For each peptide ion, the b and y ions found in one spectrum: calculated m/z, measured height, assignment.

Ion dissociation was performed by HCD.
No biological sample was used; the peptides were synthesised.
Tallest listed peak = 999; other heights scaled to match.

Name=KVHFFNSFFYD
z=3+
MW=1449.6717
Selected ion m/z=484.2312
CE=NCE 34
         M/Z     Relative   Annotation
    1154.578           60           b9
    1007.510          220           b8
     860.441          130           b7
     773.409           40           b6
     659.366           50           b5
     577.793           40         b9^2
     512.298           60           b4
     504.259          250         b8^2
     430.724          270         b7^2
     387.208           40         b6^2
     365.230           50           b3
     297.108          340           y2
     134.045          999           y1

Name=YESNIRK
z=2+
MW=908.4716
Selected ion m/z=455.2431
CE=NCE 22
         M/Z     Relative   Annotation
     763.373           70           b6
     746.416          210           y6
     617.373          999           y5
     530.341           70           y4
     416.298           20           y3
     380.145           20           b3
     373.711          140         y6^2
     309.190          140         y5^2
     303.214           30           y2
     293.113          420           b2
     147.113          100           y1

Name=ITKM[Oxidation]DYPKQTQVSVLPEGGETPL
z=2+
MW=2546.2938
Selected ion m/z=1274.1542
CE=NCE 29
         M/Z     Relative   Annotation
    1975.021           20          b17
    1943.012           20          y18
    1779.949           50          y17
    1748.925          420          b15
    1635.841          160          b14
    1536.773           30          b13
    1449.741          160          b12
    1350.672           40          b11
    1222.614           40          b10
    1208.607           20        b22^2
    1197.636           10          y12
    1167.088           20        y21^2
    1160.080          240        b21^2
    1121.566           50           b9
    1109.557          100        b20^2
    1098.568           50          y11
    1045.035           30        b19^2
    1016.525           30        b18^2
     993.507           40           b8
     988.014           30        b17^2
     912.467          290           y9
     874.966          110        b15^2
     865.412           10           b7
     818.424           50        b14^2
     799.383          999           y8
     768.890           30        b13^2
     768.360          170           b6
     725.374           20        b12^2
     702.330           20           y7
     605.296          100           b5
     573.288           60           y6
     490.269           20           b4
     343.234           20           b3
     330.202          160           y3
     229.155          410           y2

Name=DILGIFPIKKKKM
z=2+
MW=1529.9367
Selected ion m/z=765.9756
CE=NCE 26
         M/Z     Relative   Annotation
    1302.833           50          y11
    1253.798          170          b11
    1189.749          220          y10
    1132.728           50           y9
    1125.703          100          b10
    1019.643          480           y8
     872.575          450           y7
     869.513           20           b8
     775.522           20           y6
     708.462          180        y12^2
     691.450          999        b12^2
     662.438           70           y5
     659.376           80           b6
     651.920          519        y11^2
     627.403          170        b11^2
     595.378          260        y10^2
     566.867           70         y9^2
     534.343          110           y4
     512.308          230           b5
     510.325           70         y8^2
     436.791           30         y7^2
     406.248          110           y3
     399.224          589           b4
     342.202          110           b3
     278.153          350           y2
     229.118          290           b2
     150.058           20           y1

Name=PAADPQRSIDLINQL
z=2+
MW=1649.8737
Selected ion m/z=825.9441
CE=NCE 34
         M/Z     Relative   Annotation
    1553.828           20          y14
    1482.791           30          y13
    1411.754           20          y12
    1391.728          160          b13
    1296.727          260          y11
    1277.685          300          b12
    1164.601          470          b11
    1071.616           10           y9
    1051.517          749          b10
     936.490           80           b9
     823.406           40           b8
     760.397           40        b14^2
     736.374           60           b7
     696.367           80        b13^2
     639.346           50        b12^2
     582.804          350        b11^2
     580.273           20           b6
     526.262          999        b10^2
     468.749           50         b9^2
     452.214           20           b5
     412.206           40         b8^2
     374.203          130           y3
     368.690           20         b7^2
     355.161          649           b4
     260.160          130           y2
     240.134          240           b3
     169.097          430           b2
     132.102           50           y1